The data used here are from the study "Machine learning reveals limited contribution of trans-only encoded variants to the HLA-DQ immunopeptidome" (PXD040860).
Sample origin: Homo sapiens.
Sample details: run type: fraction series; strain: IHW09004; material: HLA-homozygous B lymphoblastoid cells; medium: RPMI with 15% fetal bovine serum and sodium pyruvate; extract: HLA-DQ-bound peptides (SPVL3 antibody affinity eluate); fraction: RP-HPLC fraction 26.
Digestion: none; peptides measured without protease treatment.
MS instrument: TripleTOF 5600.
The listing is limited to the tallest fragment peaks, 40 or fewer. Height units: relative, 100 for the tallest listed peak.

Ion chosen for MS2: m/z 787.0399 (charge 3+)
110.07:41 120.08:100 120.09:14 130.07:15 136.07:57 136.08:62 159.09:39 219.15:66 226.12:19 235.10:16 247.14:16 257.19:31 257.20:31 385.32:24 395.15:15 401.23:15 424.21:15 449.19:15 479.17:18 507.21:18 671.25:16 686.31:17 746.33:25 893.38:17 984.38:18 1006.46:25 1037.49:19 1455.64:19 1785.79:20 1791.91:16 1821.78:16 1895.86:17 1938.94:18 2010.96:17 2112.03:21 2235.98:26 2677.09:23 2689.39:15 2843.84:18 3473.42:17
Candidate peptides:
1. VFESWMHHWLLFEMSRHS	60%
Annotation:
| m/z | ion |
|---|---|
| 110.07 | imm. H |
| 120.08 | imm. F |
| 159.09 | imm. W |
| 219.15 | a2 |
| 235.10 | y4-NH3++ |
| 247.14 | b2 |
| 746.33 | y6 |
| 893.38 | y7 |
| 1006.46 | y8 |
| 2235.98 | b17-H2O |